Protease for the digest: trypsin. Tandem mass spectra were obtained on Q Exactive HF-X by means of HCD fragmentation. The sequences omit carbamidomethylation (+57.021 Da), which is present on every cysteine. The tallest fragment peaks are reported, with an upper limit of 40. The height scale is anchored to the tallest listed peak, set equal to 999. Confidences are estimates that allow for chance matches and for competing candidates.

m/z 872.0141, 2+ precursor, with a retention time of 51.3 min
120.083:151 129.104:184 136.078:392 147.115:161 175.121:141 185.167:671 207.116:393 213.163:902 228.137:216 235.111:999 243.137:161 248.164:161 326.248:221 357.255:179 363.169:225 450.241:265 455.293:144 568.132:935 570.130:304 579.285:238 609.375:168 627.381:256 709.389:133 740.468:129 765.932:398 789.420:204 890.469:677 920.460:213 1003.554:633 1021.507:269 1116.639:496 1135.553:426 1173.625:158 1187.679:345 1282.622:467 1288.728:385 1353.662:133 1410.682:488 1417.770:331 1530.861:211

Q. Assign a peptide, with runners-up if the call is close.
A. VIIETALLTEEEKVR, 99%

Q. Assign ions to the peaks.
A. 175.121 y1+, 185.167 a2+, 213.163 b2+, 243.137 int IE, 326.248 b3+, 455.293 b4+, 627.381 b6+, 709.389 y12++, 740.468 b7+, 765.932 y13++, 789.420 y6+, 890.469 y7+, 1003.554 y8+, 1116.639 y9+, 1187.679 y10+, 1288.728 y11+, 1417.770 y12+, 1530.861 y13+

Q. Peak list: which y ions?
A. y1, y6, y7, y8, y9, y10, y11, y12 and y13.